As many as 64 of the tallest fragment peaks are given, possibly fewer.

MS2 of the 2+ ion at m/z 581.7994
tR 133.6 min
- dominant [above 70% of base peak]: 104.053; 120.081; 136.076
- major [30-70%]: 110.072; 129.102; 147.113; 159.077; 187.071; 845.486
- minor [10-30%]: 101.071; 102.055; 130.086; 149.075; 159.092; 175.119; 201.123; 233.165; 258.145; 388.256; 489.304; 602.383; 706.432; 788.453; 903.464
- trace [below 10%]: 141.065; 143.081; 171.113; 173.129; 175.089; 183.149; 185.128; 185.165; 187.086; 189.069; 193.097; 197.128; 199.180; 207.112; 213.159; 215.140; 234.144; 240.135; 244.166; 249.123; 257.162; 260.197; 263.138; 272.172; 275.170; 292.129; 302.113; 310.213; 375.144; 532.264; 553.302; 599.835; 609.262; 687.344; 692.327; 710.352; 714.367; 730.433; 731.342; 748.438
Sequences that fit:
1. DAMGWLTLQK | 0.99
Mods: none; Explained intensity: 48%; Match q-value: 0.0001; Source protein: Nesprin-2 (SYNE2, Q8WXH0); Residues: 301-310; Neutral mass: 1161.584 Da; Order not fixed by the main ion series: D1-A2
Annotation:
mz,ion
101.07,imm. Q
104.05,imm. M
129.10,y1-H2O
130.09,y1-NH3
147.11,y1
159.08,a2
159.09,imm. W
187.07,b2
189.07,int. MG
197.13,int. LT-H2O
215.14,int. LT
257.16,y2-H2O
258.15,y2-NH3
275.17,y2
388.26,y3
489.30,y4
602.38,y5
788.45,y6
845.49,y7

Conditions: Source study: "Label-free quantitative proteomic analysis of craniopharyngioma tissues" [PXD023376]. Sample source (organism): Homo sapiens. Sample conditions: material: tumor tissue; clinical group: adamantinomatous craniopharyngioma. Digested with trypsin. Fragment spectra were generated by HCD and measured on Q Exactive Plus.